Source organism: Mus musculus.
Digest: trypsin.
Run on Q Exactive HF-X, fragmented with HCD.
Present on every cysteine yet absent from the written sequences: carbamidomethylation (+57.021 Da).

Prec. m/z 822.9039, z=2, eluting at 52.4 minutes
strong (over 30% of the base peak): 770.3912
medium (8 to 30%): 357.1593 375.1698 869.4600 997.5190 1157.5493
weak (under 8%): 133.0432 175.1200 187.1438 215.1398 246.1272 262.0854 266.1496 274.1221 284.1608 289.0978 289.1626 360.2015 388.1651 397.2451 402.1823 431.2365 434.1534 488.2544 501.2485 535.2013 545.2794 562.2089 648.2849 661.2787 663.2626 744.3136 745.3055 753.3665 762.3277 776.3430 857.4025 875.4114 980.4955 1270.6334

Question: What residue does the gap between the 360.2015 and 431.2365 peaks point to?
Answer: Peak-to-peak difference 71.0350; matches alanine (A), residue mass 71.0371.

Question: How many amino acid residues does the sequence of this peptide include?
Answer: It has 14 residues.

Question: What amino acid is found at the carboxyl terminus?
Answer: Arginine, i.e. R.

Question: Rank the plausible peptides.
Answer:
#1 ITCLCQVPQNAANR (99%)

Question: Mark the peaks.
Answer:
- imm C(cam), 133.0432
- y1, 175.1200
- a2, 187.1438
- b2, 215.1398
- internal CL-28, 246.1272
- internal TC, 262.0854
- internal CL, 274.1221
- internal CQ, 289.0978
- y2, 289.1626
- b3-18, 357.1593
- y3, 360.2015
- b3, 375.1698
- internal CQV, 388.1651
- internal LCQ, 402.1823
- y4, 431.2365
- internal CLC, 434.1534
- b4, 488.2544
- internal LCQV, 501.2485
- internal TCLC, 535.2013
- y5, 545.2794
- internal CLCQ, 562.2089
- b5, 648.2849
- y7-17, 753.3665
- y7, 770.3912
- b6, 776.3430
- b7-18, 857.4025
- y8, 869.4600
- b7, 875.4114
- y9-17, 980.4955
- y9, 997.5190
- y10, 1157.5493
- y11, 1270.6334

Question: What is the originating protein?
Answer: Alanine--tRNA ligase, cytoplasmic (Aars1, Q8BGQ7), residues 899 to 912.

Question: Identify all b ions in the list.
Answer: b2, b3, b4, b5, b6 and b7.

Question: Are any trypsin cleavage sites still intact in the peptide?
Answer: Missed cleavages: none.

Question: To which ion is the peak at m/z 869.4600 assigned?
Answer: Peak at m/z 869.4600, assigned y8: the last 8 residues (VPQNAANR), charge 1+.